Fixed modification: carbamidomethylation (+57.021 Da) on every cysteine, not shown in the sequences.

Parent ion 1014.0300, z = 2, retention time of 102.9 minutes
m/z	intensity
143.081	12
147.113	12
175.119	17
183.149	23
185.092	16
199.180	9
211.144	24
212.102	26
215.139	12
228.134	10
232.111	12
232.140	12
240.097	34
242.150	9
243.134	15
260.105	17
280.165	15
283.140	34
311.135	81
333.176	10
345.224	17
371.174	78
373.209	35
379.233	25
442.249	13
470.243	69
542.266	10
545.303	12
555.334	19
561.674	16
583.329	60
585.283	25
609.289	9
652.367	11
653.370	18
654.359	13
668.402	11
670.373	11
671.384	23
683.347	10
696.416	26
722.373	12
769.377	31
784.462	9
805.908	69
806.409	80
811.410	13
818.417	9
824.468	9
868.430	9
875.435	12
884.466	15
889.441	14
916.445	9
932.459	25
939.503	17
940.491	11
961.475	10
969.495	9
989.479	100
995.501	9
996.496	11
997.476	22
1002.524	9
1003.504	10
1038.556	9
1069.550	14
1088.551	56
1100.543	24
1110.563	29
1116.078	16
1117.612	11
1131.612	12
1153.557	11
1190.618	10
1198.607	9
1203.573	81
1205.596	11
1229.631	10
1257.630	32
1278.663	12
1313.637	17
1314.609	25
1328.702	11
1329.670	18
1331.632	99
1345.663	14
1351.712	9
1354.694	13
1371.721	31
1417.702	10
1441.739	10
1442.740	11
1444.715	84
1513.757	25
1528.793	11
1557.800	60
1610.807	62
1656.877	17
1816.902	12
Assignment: PLCVLLQDVGGGSWAELGR
Posterior probability: 90%
Modifications: only the fixed ones
Molecular formula: C89H143N25O27S
Bond coverage: 15 of 18
Source protein: Copine-1 (CPNE1, Q99829)
Location: 28-46
Taxon: Homo sapiens
Order not shown by the fragments: P1-L2, S13-W14, A15-E16
Fragment annotation: 175.119 = y1+, 183.149 = a2+, 211.144 = b2+, 215.139 = EL-CO internal, 232.111 = CV-CO internal, 232.140 = y2+, 242.150 = LQ internal, 243.134 = EL internal, 260.105 = CV internal, 345.224 = y3+, 371.174 = b3+, 442.249 = a4+, 470.243 = b4+, 545.303 = y5+, 555.334 = a5+, 583.329 = b5+, 696.416 = b6+, 818.417 = y7+, 824.468 = b7+, 875.435 = y8+, 932.459 = y9+, 939.503 = b8+, 989.479 = y10+, 1038.556 = b9+, 1088.551 = y11+, 1203.573 = y12+, 1278.663 = b13-H2O+, 1314.609 = y13-NH3+, 1331.632 = y13+, 1444.715 = y14+, 1557.800 = y15+, 1656.877 = y16+, 1816.902 = y17+

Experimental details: The sample is from Homo sapiens. Conditions of this sample: strain: NB4; material: cells; medium: RPMI-1640; method: label-free nanoLC-MS/MS, Q Exactive, Top10 HCD. The experiment used HCD for fragmentation.